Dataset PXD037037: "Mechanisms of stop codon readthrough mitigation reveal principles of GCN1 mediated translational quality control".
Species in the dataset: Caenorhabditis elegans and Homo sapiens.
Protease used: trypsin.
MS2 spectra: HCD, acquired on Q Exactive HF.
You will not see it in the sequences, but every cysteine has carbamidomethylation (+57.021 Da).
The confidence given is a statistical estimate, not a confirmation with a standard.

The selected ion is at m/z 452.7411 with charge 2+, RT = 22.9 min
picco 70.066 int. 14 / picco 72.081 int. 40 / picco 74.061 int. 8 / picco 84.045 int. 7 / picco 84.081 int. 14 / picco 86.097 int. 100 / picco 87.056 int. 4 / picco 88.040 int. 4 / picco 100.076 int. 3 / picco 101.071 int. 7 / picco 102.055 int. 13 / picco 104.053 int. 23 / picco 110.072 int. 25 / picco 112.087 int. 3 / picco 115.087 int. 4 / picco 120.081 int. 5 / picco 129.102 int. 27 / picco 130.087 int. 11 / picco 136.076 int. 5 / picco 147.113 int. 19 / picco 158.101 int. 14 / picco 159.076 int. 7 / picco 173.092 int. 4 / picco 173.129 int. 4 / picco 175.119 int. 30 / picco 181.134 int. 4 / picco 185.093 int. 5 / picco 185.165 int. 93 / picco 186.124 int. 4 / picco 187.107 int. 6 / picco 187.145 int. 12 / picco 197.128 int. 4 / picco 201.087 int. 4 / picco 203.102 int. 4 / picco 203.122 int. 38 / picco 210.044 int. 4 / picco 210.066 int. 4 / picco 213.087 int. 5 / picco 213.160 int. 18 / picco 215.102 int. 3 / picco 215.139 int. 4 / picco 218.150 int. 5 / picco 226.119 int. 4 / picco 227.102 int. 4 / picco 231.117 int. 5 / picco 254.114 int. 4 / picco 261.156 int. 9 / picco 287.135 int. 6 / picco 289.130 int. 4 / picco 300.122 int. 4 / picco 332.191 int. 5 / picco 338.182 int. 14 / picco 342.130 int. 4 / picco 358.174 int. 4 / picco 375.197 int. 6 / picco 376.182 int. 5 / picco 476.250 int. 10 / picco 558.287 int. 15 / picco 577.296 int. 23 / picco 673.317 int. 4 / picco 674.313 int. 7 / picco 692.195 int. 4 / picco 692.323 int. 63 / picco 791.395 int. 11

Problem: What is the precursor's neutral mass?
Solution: 903.468 Da, which is the difference m/z − 1.00728 multiplied by 2.

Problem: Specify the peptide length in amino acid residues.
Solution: The peptide has 8 residues.

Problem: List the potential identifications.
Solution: LVDTTAER
Conf.: confident, 99%

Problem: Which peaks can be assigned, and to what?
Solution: {"y1": 175.119, "y3": 375.197, "y4": 476.250, "y5": 577.296, "y6": 692.323, "y7": 791.395, "b2": 213.160, "y2-NH3": 287.135, "y3-NH3": 358.174, "y6-H2O": 674.313, "a2": 185.165, "TA internal": 173.092, "TT-H2O internal": 185.093, "VD-CO internal": 187.107, "AE internal": 201.087, "TT internal": 203.102, "VD internal": 215.102, "imm(V)": 72.081, "imm(T)": 74.061, "imm(E-H2O)": 84.045, "imm(L/I)": 86.097, "imm(D)": 88.040, "imm(E)": 102.055, "imm(R-NH3)": 112.087}

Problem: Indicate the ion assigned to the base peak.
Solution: The signal at m/z 86.097 is annotated imm(L/I): the immonium ion of leucine or isoleucine.

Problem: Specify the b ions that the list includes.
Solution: b2.

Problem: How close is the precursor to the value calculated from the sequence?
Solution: Calculation gives m/z 452.7404, hence an error of +1.6 ppm.